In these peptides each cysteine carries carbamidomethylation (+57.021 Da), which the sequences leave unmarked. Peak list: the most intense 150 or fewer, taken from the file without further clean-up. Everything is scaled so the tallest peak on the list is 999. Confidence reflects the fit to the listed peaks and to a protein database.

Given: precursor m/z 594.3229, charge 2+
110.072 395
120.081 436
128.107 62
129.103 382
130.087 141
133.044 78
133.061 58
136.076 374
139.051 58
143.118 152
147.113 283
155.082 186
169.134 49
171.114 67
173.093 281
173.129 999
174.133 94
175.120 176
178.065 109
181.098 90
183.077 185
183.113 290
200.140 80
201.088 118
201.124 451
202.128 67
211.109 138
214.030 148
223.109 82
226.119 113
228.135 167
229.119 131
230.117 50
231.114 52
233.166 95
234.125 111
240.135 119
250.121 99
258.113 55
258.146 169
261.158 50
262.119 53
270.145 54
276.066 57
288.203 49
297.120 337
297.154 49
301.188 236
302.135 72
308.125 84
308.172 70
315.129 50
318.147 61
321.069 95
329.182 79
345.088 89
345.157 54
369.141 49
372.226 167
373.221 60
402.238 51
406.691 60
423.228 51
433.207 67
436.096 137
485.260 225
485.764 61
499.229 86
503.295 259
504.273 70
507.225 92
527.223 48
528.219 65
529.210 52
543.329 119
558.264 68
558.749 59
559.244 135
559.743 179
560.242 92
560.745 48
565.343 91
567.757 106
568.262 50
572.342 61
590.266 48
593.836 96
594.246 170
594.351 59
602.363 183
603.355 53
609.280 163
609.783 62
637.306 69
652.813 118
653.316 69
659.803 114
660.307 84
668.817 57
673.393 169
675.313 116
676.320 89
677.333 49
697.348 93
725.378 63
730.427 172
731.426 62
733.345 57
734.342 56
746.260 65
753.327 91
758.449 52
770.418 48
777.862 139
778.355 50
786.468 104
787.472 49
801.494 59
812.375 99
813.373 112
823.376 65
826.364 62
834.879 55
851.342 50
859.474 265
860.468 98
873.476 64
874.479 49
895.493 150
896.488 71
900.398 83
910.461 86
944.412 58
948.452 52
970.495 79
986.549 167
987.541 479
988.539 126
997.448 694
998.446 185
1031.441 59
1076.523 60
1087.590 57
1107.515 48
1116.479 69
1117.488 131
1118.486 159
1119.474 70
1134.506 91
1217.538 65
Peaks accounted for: 175.120 is y1 +R, 288.203 is y2 +L, 503.295 is y4 +SQ, 602.363 is y5 +V, 730.427 is y6 +Q, 859.474 is y7 +E, 987.541 is y8 +Q, 201.124 is b2 +SI, 329.182 is b3 +Q, 970.495 is y8-NH3, 485.260 is y8-H2O++, 183.113 is b2-H2O, 173.129 is a2, 301.188 is a3, 174.133 is a2 iso1, 202.128 is b2 iso1, 485.764 is y8-H2O++ iso1, 731.426 is y6 iso1, 988.539 is y8 iso1
Leading candidate: SIQEQVSQLR
Certainty: 0.99
Mods: none | Calculated monoisotopic mass: 1186.6306 Da | Share of listed intensity explained: 24% | Cleavages seen: 7 of 9
Looks chimeric with: EANFTVSSMHGDMPQK, charge 3, m/z 593.60; its peaks: 147.113 is y1, 201.088 is b2, 315.129 is b3, 372.226 is y3, 675.313 is y6, 812.375 is y7, 1117.488 is y10

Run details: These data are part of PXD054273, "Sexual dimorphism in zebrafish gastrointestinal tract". Sample organism: Danio rerio. Sample conditions: material: gastrointestinal tract. Proteins were proteolysed with trypsin. Instrument and fragmentation method: Q Exactive HF, HCD.